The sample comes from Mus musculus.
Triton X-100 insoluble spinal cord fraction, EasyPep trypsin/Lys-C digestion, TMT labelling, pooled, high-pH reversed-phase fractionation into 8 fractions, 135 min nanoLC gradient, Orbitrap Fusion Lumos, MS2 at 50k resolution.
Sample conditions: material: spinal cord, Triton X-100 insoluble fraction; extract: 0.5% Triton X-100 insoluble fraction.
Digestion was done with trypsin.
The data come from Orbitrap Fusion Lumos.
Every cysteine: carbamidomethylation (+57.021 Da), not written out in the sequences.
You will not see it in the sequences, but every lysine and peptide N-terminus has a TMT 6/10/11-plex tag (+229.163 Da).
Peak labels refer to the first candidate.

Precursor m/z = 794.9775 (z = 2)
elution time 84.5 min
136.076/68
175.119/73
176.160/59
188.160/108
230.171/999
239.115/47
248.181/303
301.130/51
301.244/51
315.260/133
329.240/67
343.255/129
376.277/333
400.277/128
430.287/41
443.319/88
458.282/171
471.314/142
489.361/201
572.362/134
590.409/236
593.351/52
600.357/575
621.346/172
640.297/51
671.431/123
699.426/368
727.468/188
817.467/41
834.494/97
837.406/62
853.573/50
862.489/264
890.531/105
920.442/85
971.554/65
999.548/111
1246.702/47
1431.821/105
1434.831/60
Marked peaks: 376.277 [y1] | 489.361 [y2] | 590.409 [y3] | 727.468 [y4] | 890.531 [y5] | 1246.702 [y9] | 343.255 [b1] | 400.277 [b2] | 471.314 [b3] | 600.357 [b4] | 699.426 [b5] | 862.489 [b6] | 999.548 [b7] | 315.260 [a1] | 443.319 [a3] | 572.362 [a4] | 671.431 [a5] | 834.494 [a6] | 971.554 [a7] | 239.115 [internal-HT] | 301.130 [internal-YH] | 136.076 [imm(Y)] | 230.171 [cleaved tag]
Ranked matches:
#1 LGAEVYHTLK: 99%
Elemental formula: C68[13C]8H123N15[15N]2O19; Monoisotopic mass: 1587.9390 Da; Precursor mass error: +0.9 ppm; Intensity explained: 75%; Organism: Mus musculus; Order not shown by the fragments: none